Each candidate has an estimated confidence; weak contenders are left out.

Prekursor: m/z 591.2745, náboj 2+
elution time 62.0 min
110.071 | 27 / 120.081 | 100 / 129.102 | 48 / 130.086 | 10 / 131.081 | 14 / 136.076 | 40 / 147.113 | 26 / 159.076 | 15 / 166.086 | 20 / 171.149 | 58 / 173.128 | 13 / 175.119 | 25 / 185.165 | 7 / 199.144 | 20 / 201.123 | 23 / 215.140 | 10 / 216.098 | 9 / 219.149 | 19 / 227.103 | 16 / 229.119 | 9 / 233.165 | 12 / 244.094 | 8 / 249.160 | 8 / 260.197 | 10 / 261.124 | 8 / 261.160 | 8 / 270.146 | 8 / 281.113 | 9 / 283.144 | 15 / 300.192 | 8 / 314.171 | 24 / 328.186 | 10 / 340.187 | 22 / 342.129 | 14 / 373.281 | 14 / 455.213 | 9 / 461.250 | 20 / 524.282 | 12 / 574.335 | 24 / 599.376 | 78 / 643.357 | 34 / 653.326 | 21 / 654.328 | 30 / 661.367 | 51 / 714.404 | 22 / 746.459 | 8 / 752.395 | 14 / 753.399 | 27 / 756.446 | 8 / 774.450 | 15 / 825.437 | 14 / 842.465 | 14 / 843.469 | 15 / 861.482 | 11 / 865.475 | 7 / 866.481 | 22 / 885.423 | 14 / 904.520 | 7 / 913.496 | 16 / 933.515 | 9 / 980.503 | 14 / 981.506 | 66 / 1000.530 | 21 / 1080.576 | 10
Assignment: TGGAGVHSFAMF (0.40)
Neutral mass: 1180.534 Da
Identified fragments:
y1: 166.086
b2: 159.076
b3: 216.098
b10: 885.423
a2: 131.081
imm. H: 110.071
imm. F: 120.081

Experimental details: The sample was digested using trypsin. The fragmentation method was HCD, and the measurements were made on Orbitrap Exploris 480.